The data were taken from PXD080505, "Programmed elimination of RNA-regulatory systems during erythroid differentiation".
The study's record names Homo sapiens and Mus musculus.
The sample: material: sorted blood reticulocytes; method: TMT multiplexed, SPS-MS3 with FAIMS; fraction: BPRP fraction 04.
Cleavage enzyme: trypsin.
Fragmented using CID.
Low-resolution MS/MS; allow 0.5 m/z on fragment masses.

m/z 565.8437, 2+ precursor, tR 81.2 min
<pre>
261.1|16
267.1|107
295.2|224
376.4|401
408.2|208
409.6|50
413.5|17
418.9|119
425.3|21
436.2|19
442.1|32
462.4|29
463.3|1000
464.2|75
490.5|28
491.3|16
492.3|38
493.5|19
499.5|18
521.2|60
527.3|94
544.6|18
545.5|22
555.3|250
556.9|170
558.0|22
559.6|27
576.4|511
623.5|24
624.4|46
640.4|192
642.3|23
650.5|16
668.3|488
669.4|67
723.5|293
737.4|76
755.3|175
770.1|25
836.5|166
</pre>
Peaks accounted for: 267.1 [a2], 295.2 [b2], 376.4 [y1], 408.2 [b3], 418.9 [y5^2], 463.3 [y2], 464.2 [y2+i], 492.3 [y6^2], 527.3 [a4], 555.3 [b4], 556.9 [p-H2O^2], 576.4 [y3], 640.4 [a5], 668.3 [b5], 669.4 [b5+i], 723.5 [y4], 737.4 [b6-H2O], 755.3 [b6], 836.5 [y5]
What it could be:
  FFLFLSK[TMT6plex], probability 0.99
Precursor error: -0.9 ppm
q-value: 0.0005
Taxon: Mus musculus